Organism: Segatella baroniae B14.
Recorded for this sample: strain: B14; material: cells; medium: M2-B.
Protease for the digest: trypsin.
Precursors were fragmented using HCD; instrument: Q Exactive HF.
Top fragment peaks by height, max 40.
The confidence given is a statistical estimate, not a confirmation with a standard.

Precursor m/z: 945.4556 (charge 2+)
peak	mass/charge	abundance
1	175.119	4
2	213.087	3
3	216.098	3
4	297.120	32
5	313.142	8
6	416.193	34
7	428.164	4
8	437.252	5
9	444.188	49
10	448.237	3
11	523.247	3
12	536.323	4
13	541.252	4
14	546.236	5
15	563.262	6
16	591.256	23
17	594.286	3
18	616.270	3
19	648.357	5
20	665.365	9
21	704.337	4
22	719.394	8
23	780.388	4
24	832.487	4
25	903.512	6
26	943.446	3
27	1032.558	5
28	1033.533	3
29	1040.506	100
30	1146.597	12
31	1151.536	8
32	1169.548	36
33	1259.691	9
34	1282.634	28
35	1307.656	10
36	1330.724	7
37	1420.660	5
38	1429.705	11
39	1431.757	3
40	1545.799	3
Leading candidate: QANFFLEPYDEVYVR
Est. probability: 99%
PTMs: none | Calculated mass: 1888.8996 Da | Backbone bonds with an ion: 10 of 14 | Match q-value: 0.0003 | Taxon: Segatella baroniae
Fragment assignments: y1 +R at 175.119, y3 +YV at 437.252, y4 +V at 536.323, y5 +E at 665.365, y6 +D at 780.388, y7 +Y at 943.446, y8 +P at 1040.506, y9 +E at 1169.548, y10 +L at 1282.634, y11 +F at 1429.705, y9-H2O at 1151.536, b3-NH3 at 297.120, b4-NH3 at 444.188, b5-NH3 at 591.256, b6-NH3 at 704.337